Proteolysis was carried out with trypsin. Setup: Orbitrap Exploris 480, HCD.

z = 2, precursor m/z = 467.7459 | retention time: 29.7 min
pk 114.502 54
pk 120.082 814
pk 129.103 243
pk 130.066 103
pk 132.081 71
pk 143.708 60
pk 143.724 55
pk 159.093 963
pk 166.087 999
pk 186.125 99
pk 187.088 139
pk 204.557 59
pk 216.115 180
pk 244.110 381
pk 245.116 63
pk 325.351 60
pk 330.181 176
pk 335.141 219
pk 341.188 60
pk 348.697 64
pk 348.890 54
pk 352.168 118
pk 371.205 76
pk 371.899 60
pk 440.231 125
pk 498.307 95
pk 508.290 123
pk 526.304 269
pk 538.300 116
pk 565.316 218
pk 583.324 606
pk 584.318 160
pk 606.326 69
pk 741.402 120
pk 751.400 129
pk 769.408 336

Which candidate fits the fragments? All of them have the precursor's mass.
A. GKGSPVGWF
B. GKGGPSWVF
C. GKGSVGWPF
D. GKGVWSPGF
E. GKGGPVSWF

Candidate A: GKGSPVGWF. Totals of matched b and y ions: 7 for A, 3 for B, 4 for C, 3 for D and 5 for E.

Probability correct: 0.99
Interpreted peaks: 166.09 (y1), 352.17 (y2), 186.13 (b2), 330.18 (b4), 526.30 (b6), 583.32 (b7), 769.41 (b8), 508.29 (b6-H2O), 565.32 (b7-H2O), 751.40 (b8-H2O), 498.31 (a6), 216.12 (GW-CO internal), 244.11 (GW internal), 440.23 (PVGW internal), 120.08 (imm(F)), 159.09 (imm(W))